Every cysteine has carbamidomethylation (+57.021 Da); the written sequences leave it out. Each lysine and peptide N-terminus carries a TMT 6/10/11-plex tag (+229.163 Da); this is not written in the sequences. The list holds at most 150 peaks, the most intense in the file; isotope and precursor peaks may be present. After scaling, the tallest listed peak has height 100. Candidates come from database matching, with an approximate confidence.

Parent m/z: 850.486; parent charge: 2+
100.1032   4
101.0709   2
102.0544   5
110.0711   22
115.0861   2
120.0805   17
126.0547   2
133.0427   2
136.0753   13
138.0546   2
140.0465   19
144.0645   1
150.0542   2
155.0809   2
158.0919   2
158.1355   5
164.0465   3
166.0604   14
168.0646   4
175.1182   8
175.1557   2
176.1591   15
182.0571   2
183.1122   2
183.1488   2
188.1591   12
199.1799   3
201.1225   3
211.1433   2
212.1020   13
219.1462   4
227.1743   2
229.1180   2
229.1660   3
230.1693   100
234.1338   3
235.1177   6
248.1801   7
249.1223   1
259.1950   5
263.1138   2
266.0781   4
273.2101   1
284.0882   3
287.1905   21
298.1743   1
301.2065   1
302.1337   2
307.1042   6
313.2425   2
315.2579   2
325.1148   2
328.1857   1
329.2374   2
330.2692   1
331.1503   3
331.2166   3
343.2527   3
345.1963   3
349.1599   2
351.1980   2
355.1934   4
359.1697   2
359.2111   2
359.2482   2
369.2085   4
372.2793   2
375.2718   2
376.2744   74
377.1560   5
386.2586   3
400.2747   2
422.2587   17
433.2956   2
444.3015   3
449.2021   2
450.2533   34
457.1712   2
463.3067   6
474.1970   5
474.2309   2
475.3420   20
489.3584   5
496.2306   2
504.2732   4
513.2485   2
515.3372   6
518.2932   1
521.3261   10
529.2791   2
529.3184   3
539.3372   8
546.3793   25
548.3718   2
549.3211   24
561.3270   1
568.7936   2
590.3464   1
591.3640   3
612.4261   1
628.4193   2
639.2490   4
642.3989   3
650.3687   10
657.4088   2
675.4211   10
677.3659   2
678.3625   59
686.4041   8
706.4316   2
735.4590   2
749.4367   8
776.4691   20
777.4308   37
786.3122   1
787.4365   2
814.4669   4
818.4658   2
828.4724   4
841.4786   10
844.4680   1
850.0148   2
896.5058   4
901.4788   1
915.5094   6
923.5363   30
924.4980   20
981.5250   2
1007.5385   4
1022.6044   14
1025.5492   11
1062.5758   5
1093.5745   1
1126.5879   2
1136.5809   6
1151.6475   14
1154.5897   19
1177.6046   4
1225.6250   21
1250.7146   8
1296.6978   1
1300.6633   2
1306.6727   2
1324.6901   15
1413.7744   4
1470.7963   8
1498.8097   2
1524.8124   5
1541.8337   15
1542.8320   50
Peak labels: 376.2744 -> y1 +K, 475.3420 -> y2 +V, 546.3793 -> y3 +A, 675.4211 -> y4 +E, 776.4691 -> y5 +T, 923.5363 -> y6 +F, 1022.6044 -> y7 +V, 1151.6475 -> y8 +E, 1250.7146 -> y9 +V, 1413.7744 -> y10 +Y, 287.1905 -> b1 +G, 450.2533 -> b2 +Y, 549.3211 -> b3 +V, 678.3625 -> b4 +E, 777.4308 -> b5 +V, 924.4980 -> b6 +F, 1025.5492 -> b7 +T, 1154.5897 -> b8 +E, 1225.6250 -> b9 +A, 1324.6901 -> b10 +V, 359.2482 -> y1-17, 657.4088 -> y4-18, 1007.5385 -> b7-18, 1136.5809 -> b8-18, 1306.6727 -> b10-18, 259.1950 -> a1, 422.2587 -> a2, 521.3261 -> a3, 650.3687 -> a4, 749.4367 -> a5, 896.5058 -> a6, 1126.5879 -> a8, 1296.6978 -> a10, 841.4786 -> parent-18^2, 201.1225 -> int. VE-28, 229.1180 -> int. VE, 249.1223 -> int. FT, 302.1337 -> int. TEA, 328.1857 -> int. VEV, 449.2021 -> int. FTEA, 102.0544 -> imm(E), 120.0805 -> imm(F), 136.0753 -> imm(Y), 230.1693 -> tag ion
Top hit: GYVEVFTEAVK
Confidence: 99%
Formula: C74[13C]8H128N14[15N]2O22 | Bonds covered: 10 of 10 | Precursor neutral mass: 1698.957 Da

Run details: Species of origin: Nematostella vectensis. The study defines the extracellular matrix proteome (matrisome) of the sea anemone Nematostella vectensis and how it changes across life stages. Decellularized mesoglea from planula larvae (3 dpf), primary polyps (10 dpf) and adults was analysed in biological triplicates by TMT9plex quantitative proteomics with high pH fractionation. Digestion enzyme: trypsin. Measured on Q Exactive.